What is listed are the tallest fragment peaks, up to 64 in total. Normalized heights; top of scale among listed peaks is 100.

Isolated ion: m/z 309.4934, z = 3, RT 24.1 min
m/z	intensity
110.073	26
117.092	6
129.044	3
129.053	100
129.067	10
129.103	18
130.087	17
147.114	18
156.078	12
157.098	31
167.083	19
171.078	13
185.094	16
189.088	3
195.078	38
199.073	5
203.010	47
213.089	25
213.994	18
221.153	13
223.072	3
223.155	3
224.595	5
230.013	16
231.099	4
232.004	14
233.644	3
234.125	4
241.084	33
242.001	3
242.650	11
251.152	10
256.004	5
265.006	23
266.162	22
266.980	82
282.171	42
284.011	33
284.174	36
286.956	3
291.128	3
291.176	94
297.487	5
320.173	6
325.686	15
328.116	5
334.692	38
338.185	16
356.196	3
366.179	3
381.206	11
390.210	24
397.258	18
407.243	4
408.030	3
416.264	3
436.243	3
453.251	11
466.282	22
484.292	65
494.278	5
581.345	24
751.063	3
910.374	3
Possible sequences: {"EESPSLHK": "high"}
Theoretical neutral mass: 925.4505 Da
Bonds covered: 6 of 7
Precursor neutral mass: 925.458 Da
Order taken from the database: none
Identified fragments: 110.07 is immonium H; 129.10 is y1-H2O; 130.09 is y1-NH3; 147.11 is y1; 157.10 is int. SP-CO; 167.08 is int. SP-H2O; 185.09 is int. SP; 223.16 is int. LH-CO; 231.10 is a2; 233.64 is y4-H2O++; 241.08 is b2-H2O; 242.65 is y4++; 251.15 is int. LH; 266.16 is y2-H2O; 282.17 is y5-H2O++; 284.17 is y2; 291.18 is y5++; 320.17 is int. SLH-H2O; 325.69 is y6-H2O++; 328.12 is b3-H2O; 334.69 is y6++; 338.19 is int. SLH; 390.21 is y7-H2O++; 397.26 is y3; 466.28 is y4-H2O; 484.29 is y4; 581.35 is y5

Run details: The biological source of the sample is Homo sapiens. Fragmentation method: HCD.